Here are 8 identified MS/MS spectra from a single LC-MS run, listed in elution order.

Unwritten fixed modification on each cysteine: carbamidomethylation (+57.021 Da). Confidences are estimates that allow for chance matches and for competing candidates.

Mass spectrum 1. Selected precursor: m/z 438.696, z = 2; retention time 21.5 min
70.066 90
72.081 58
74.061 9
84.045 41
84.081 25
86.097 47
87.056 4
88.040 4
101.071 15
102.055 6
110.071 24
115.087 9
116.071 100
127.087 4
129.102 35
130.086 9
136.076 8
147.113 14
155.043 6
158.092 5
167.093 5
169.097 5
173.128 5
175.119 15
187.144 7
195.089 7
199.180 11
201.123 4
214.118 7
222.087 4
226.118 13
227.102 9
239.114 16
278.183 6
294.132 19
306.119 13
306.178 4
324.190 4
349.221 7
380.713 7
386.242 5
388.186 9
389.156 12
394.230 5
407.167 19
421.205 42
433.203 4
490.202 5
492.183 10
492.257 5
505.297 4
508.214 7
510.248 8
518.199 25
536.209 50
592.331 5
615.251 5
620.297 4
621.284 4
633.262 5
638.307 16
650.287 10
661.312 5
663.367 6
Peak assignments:
| m/z | ion |
|---|---|
| 70.066 | immonium P |
| 74.061 | immonium T |
| 84.045 | a1 |
| 101.071 | immonium Q |
| 102.055 | immonium E |
| 110.071 | immonium H |
| 116.071 | y1 |
| 167.093 | int(GH-CO) |
| 195.089 | int(GH) |
| 226.118 | y2-H2O |
| 227.102 | y2-NH3 |
| 239.114 | int(HT) |
| 306.119 | b3 |
| 389.156 | b4-H2O |
| 407.167 | b4 |
| 508.214 | a5 |
| 518.199 | b5-H2O |
| 536.209 | b5 |
| 615.251 | b6-H2O |
| 633.262 | b6 |
Candidate peptides:
1. [Gln->pyro-Glu]-QGHTEPQP, confident, 99%
Elemental formula: C37H53N11O14; Bonds covered: 5 of 7; From protein: Cytosolic acyl coenzyme A thioester hydrolase (Acot7, Q91V12); Protein's organism: Mus musculus

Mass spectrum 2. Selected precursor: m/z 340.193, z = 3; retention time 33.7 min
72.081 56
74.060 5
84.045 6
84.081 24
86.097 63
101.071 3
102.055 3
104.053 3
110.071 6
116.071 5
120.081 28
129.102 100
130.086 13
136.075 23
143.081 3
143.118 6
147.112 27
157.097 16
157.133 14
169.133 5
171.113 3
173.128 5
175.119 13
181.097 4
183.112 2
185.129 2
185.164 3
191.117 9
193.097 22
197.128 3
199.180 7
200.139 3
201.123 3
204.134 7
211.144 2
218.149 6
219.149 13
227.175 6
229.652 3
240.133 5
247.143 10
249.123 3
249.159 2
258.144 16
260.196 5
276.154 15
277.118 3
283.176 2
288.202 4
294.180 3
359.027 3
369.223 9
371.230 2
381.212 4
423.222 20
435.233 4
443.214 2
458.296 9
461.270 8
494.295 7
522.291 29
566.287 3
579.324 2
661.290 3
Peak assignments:
| m/z | ion |
|---|---|
| 72.081 | immonium V |
| 74.060 | y1++ |
| 84.081 | immonium K-NH3 |
| 86.097 | immonium L/I |
| 104.053 | immonium M |
| 129.102 | y1-H2O |
| 130.086 | y1-NH3 |
| 147.112 | y1 |
| 229.652 | y4++ |
| 240.133 | b3-H2O |
| 258.144 | b3 |
| 260.196 | y2 |
| 381.212 | y7++ |
| 458.296 | y4 |
Candidate peptides:
1. VSATMAPTLK, probable, 85%
Elemental formula: C44H79N11O14S; Bonds covered: 4 of 9; From protein: Solute carrier family 43, member 1 (Slc43a1, G3X8X3); Protein's organism: Mus musculus

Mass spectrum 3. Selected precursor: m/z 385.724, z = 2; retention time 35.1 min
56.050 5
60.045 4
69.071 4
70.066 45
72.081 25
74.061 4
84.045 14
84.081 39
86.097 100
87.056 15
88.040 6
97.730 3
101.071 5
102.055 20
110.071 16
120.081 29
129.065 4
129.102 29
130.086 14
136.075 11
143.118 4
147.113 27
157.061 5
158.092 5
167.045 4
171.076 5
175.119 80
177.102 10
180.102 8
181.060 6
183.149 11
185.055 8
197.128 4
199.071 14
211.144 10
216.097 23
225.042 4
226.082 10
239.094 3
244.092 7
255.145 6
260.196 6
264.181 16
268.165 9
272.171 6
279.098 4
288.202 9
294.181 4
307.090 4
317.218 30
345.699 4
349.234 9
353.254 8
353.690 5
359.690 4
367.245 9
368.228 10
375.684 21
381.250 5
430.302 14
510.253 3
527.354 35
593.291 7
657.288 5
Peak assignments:
| m/z | ion |
|---|---|
| 70.066 | immonium P |
| 84.045 | immonium E-H2O |
| 84.081 | immonium K-NH3 |
| 86.097 | immonium L/I |
| 87.056 | a1 |
| 102.055 | immonium E |
| 129.102 | y1-H2O |
| 130.086 | y1-NH3 |
| 147.113 | y1 |
| 216.097 | a2 |
| 226.082 | b2-H2O |
| 244.092 | b2 |
| 260.196 | y2 |
| 264.181 | y5++ |
| 268.165 | int(PIG) |
| 317.218 | y3 |
| 381.250 | int(PIGL) |
| 430.302 | y4 |
| 527.354 | y5 |
Candidate peptides:
1. NEPIGLK, confident, 99%
Elemental formula: C34H59N9O11; Bonds covered: 5 of 6; From protein: Katanin p80 WD40 repeat-containing subunit B1 (Katnb1, Q8BG40); Protein's organism: Mus musculus

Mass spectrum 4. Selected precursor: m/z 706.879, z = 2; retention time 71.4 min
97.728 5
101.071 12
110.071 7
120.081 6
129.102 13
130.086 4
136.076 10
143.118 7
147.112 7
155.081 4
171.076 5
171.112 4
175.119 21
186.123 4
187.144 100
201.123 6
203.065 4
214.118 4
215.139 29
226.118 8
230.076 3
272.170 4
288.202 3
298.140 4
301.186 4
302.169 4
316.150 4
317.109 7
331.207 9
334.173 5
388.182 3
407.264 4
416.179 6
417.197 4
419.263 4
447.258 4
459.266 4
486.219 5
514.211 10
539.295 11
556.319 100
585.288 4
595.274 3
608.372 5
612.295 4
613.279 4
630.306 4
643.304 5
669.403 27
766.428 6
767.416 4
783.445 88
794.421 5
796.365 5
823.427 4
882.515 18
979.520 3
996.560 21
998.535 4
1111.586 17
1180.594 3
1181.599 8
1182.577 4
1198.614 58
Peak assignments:
| m/z | ion |
|---|---|
| 101.071 | immonium Q |
| 175.119 | y1 |
| 186.123 | int(NV-CO) |
| 187.144 | a2 |
| 201.123 | int(LS) |
| 203.065 | int(SD) |
| 214.118 | int(NV) |
| 215.139 | b2 |
| 226.118 | int(PQ) |
| 230.076 | int(DN) |
| 298.140 | int(LSD-H2O) |
| 302.169 | b3 |
| 316.150 | int(LSD) |
| 317.109 | int(SDN) |
| 331.207 | y3 |
| 416.179 | int(SDNV) |
| 417.197 | b4 |
| 459.266 | y4 |
| 514.211 | b5-NH3 |
| 539.295 | y5-NH3 |
| 556.319 | y5 |
| 612.295 | b6-H2O |
| 613.279 | b6-NH3 |
| 630.306 | b6 |
| 669.403 | y6 |
| 783.445 | y7 |
| 882.515 | y8 |
| 996.560 | y9 |
| 1111.586 | y10 |
| 1180.594 | y11-H2O |
| 1181.599 | y11-NH3 |
| 1198.614 | y11 |
Candidate peptides:
1. TLSDNVNLPQGVR, confident, 99%
Elemental formula: C59H101N19O21; Bonds covered: 10 of 12; From protein: Serine/threonine-protein kinase DCLK1 (Dclk1, Q9JLM8); Protein's organism: Mus musculus

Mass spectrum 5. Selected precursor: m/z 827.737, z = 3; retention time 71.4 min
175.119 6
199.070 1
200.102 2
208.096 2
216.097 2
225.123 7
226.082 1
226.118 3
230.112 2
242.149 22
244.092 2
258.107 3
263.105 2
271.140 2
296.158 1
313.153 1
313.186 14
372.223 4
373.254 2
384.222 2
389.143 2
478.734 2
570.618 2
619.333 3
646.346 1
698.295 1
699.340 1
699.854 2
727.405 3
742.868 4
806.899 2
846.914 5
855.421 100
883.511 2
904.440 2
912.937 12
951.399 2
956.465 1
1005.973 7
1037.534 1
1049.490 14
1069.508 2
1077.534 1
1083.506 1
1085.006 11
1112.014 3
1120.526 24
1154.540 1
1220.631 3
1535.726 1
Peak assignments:
| m/z | ion |
|---|---|
| 175.119 | y1 |
| 200.102 | int(QA) |
| 216.097 | int(QS) |
| 225.123 | b2-NH3 |
| 226.118 | int(PQ) |
| 230.112 | int(AAS) |
| 242.149 | b2 |
| 258.107 | int(QE) |
| 271.140 | int(QAA) |
| 296.158 | b3-NH3 |
| 313.153 | int(PQS) |
| 313.186 | b3 |
| 373.254 | y3 |
| 384.222 | b4 |
| 389.143 | int(SWD) |
| 619.333 | y11++ |
| 698.295 | int(PQSCPQ) |
| 727.405 | y7 |
| 742.868 | y13++ |
| 806.899 | y14++ |
| 846.914 | y15-NH3++ |
| 855.421 | y15++ |
| 883.511 | y8 |
| 912.937 | y16++ |
| 1005.973 | y17++ |
| 1049.490 | y18++ |
| 1085.006 | y19++ |
| 1112.014 | y20-NH3++ |
| 1120.526 | y20++ |
| 1220.631 | y11-NH3 |
Candidate peptides:
1. LQAASWDPQSCPQERPAGEVVR, confident, 99%
Elemental formula: C105H165N33O35S; Bonds covered: 13 of 21; From protein: Membrane protein MLC1 (Mlc1, Q8VHK5); Protein's organism: Mus musculus

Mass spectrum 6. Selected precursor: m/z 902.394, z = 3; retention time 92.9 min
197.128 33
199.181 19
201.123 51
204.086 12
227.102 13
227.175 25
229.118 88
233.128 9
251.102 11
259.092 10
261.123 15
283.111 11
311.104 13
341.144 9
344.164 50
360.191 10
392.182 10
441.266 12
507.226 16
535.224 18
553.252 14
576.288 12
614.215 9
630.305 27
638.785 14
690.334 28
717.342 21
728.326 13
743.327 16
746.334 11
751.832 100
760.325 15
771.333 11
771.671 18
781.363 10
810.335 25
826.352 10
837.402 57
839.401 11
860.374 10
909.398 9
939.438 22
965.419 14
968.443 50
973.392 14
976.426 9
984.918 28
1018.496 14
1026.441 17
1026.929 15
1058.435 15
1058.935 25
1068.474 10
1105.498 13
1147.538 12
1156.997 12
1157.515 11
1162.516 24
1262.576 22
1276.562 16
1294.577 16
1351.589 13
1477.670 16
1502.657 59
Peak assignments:
| m/z | ion |
|---|---|
| 535.224 | y4 |
| 638.785 | y11-H2O++ |
| 781.363 | y6 |
| 939.438 | y8 |
| 965.419 | y18++ |
| 1068.474 | y9 |
| 1162.516 | b11-H2O |
| 1276.562 | y11-H2O |
| 1294.577 | y11 |
| 1351.589 | y12 |
Candidate peptides:
1. QCSSTLVPGSYSSGPEEGTFVCAER, probable, 90%
Elemental formula: C112H173N31O43S2; Bonds covered: 7 of 24; From protein: MICAL-like protein 1 (Micall1, Q8BGT6); Protein's organism: Mus musculus

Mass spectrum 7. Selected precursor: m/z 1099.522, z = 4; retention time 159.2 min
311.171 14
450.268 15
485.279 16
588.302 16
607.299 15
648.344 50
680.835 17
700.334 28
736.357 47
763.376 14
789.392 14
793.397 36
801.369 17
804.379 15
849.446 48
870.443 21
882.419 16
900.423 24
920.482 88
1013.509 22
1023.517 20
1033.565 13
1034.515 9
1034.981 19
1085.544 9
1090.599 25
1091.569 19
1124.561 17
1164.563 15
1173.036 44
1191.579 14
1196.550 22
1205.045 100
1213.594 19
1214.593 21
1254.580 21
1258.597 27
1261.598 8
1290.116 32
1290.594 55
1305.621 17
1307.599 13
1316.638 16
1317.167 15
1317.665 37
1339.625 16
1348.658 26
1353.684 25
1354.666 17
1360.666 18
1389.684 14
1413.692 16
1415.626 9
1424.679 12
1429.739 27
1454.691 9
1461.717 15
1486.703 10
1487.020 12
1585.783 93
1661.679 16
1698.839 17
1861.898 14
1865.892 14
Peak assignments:
| m/z | ion |
|---|---|
| 311.171 | int(GPGV) |
| 485.279 | y5 |
| 648.344 | y6 |
| 763.376 | y7 |
| 801.369 | b7 |
| 882.419 | b8-H2O |
| 900.423 | b8 |
| 1013.509 | b9 |
| 1023.517 | y9 |
| 1124.561 | y10 |
| 1173.036 | y21-CH4SO++ |
| 1196.550 | b11-NH3 |
| 1205.045 | y21++ |
| 1213.594 | b11 |
| 1214.593 | b11 isotope |
| 1254.580 | y22++ |
| 1290.116 | y23++ |
| 1339.625 | y24++ |
| 1348.658 | y12 |
| 1360.666 | b12 |
| 1413.692 | b13-H2O |
| 1865.892 | b34-NH3++ |
Candidate peptides:
1. LLSENEDVLAEFATGQVAVPEDGSWM[Oxidation]EISHTFIDYGPGVR, probable, 90%
Elemental formula: C195H292N48O66S; Bonds covered: 15 of 39; From protein: F-box only protein 2 (Fbxo2, Q80UW2); Protein's organism: Mus musculus

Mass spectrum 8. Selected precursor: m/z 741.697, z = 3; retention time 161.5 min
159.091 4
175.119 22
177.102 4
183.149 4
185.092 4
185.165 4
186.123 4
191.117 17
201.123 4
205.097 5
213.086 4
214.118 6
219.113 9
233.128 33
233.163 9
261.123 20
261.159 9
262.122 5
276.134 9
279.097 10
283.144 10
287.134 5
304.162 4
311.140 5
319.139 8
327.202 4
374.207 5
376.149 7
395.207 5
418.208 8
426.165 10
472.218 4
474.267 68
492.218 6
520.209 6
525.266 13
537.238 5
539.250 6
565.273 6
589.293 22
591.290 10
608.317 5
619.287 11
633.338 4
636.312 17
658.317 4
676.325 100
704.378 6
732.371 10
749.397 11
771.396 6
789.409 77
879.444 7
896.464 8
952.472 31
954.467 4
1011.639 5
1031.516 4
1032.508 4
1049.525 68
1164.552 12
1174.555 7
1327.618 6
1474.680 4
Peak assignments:
| m/z | ion |
|---|---|
| 175.119 | y1 |
| 177.102 | int(FG-CO) |
| 185.092 | int(DP-CO) |
| 186.123 | int(NV-CO) |
| 191.117 | a2 |
| 201.123 | int(LS) |
| 205.097 | int(FG) |
| 213.086 | int(DP) |
| 214.118 | int(NV) |
| 219.113 | b2 |
| 233.128 | int(PY-CO) |
| 233.163 | int(LF-CO) |
| 261.123 | int(PY) |
| 261.159 | int(LF) |
| 276.134 | b3 |
| 279.097 | int(YD) |
| 283.144 | int(FY-CO) |
| 287.134 | y2-NH3 |
| 304.162 | y2 |
| 311.140 | int(FY) |
| 319.139 | int(GFN) |
| 327.202 | int(NVL) |
| 374.207 | int(PYL) |
| 376.149 | int(YDP) |
| 395.207 | y7++ |
| 418.208 | int(GFNV) |
| 426.165 | int(FYD) |
| 474.267 | y4 |
| 525.266 | y9++ |
| 539.250 | int(LFYD) |
| 589.293 | y5 |
| 608.317 | a6 |
| 619.287 | b6-NH3 |
| 636.312 | b6 |
| 658.317 | y6-H2O |
| 676.325 | y6 |
| 732.371 | b7-NH3 |
| 749.397 | b7 |
| 771.396 | y7-H2O |
| 789.409 | y7 |
| 879.444 | b8-NH3 |
| 896.464 | b8 |
| 952.472 | y8 |
| 1031.516 | y9-H2O |
| 1032.508 | y9-NH3 |
| 1049.525 | y9 |
| 1164.552 | y10 |
| 1174.555 | b10 |
| 1327.618 | y11 |
| 1474.680 | y12 |
Candidate peptides:
1. AFGFNVLFYDPYLSDGIER, confident, 99%
Elemental formula: C106H147N23O30; Bonds covered: 14 of 18; From protein: C-terminal-binding protein 1 (Ctbp1, O88712); Protein's organism: Mus musculus

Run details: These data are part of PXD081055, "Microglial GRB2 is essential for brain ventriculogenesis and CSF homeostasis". The sample was taken from Mus musculus. The sample: material: whole brain; genotype: wild type (Grb2 fl/fl control). Protease: trypsin. The instrument was Q Exactive Plus, and the fragmentation method was HCD.